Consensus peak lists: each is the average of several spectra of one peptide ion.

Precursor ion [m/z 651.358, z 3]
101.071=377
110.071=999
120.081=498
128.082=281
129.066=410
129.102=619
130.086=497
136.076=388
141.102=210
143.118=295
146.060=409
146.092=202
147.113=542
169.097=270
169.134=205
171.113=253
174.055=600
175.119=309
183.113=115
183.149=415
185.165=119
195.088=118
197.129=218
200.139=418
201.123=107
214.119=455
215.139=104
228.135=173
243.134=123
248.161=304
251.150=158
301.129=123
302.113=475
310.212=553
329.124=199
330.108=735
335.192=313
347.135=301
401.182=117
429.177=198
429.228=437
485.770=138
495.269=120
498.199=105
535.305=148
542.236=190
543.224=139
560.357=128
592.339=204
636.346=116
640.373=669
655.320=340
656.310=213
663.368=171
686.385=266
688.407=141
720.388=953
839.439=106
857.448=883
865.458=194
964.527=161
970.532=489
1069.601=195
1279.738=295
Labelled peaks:
m/z 147.113: y1 +K
m/z 248.161: y2 +T
m/z 335.192: y3 +S
m/z 663.368: y7
m/z 720.388: y8 +G
m/z 857.448: y9 +H
m/z 429.228: y9^2
m/z 970.532: y10 +L
m/z 485.770: y10^2
m/z 1069.601: y11 +V
m/z 535.305: y11^2
m/z 1279.738: y13 +PL
m/z 640.373: y13^2
m/z 347.135: b2 +QW(diox)
m/z 129.102: y1-H2O
m/z 130.086: y1-NH3
m/z 839.439: y9-H2O
m/z 688.407: y14-NH3^2
m/z 329.124: b2-H2O
m/z 330.108: b2-NH3
m/z 429.177: b3-NH3
m/z 542.236: b4-H2O
m/z 543.224: b4-NH3
m/z 655.320: b5-H2O
m/z 656.310: b5-NH3
m/z 865.458: b7-H2O
m/z 964.527: b8-H2O
m/z 636.346: b11-H2O^2
m/z 101.071: a1
m/z 129.066: int. GA
m/z 143.118: int. GL-CO
m/z 171.113: int. GL
m/z 183.113: int. LS-H2O
m/z 195.088: int. HG
m/z 200.139: int. NL-CO
m/z 201.123: int. LS
m/z 214.119: int. VN
m/z 228.135: int. NL
m/z 251.150: int. LH
m/z 310.212: int. PLV
m/z 560.357: int. PLVLH
m/z 110.071: imm. H
Proposed peptides:
- QW(diox)VNLPLVLHGASGLSTK, 0.99
PTMs: dioxidation on W2; Theoretical neutral mass: 1951.0527 Da; Matched intensity: 71%; Backbone bonds with an ion: 10 of 17; Protein match: D-tagatose-1,6-bisphosphate aldolase subunit GatY (gatY, P0C8J6); Location: 199-216; Order not fixed by the main ion series: Q1-W2, V3-L5, P6-L7, A12-L15

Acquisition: Sample organism: Escherichia coli. Frag. method: HCD.